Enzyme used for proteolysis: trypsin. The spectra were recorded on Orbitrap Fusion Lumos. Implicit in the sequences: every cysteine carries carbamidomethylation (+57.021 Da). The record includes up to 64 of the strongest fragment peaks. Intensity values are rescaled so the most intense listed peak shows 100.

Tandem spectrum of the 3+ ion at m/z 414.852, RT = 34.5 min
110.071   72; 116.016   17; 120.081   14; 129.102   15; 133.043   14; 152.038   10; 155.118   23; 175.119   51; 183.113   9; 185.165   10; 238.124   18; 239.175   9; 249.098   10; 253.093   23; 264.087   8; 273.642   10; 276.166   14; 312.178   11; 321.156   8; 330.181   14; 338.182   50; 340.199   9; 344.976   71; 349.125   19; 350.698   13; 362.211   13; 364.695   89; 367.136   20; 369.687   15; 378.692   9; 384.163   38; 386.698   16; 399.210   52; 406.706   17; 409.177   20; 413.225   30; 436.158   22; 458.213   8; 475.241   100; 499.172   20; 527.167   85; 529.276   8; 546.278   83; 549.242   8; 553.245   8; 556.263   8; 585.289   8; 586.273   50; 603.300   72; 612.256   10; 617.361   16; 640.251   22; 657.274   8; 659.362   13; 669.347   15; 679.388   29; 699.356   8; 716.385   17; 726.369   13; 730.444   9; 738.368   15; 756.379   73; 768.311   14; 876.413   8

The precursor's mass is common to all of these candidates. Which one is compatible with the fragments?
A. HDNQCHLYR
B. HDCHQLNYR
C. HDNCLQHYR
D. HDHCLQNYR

Select C (HDNCLQHYR). The matched b and y ions number 6 for A, 4 for B, 14 for C and 4 for D.

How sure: 0.99
Explained peaks:
- y1, 175.12
- y2, 338.18
- y3, 475.24
- y3 2+, 238.12
- y4, 603.30
- y5, 716.39
- y6, 876.41
- y8 2+, 553.25
- b2, 253.09
- b3, 367.14
- b4, 527.17
- b4 2+, 264.09
- b5, 640.25
- b6, 768.31
- y2-NH3, 321.16
- y3-NH3, 458.21
- y4-H2O, 585.29
- y4-NH3, 586.27
- y5-NH3, 699.36
- b3-H2O, 349.13
- a4, 499.17
- a5, 612.26
- prec-NH3 3+, 409.18
- imm H, 110.07
- imm C(cam), 133.04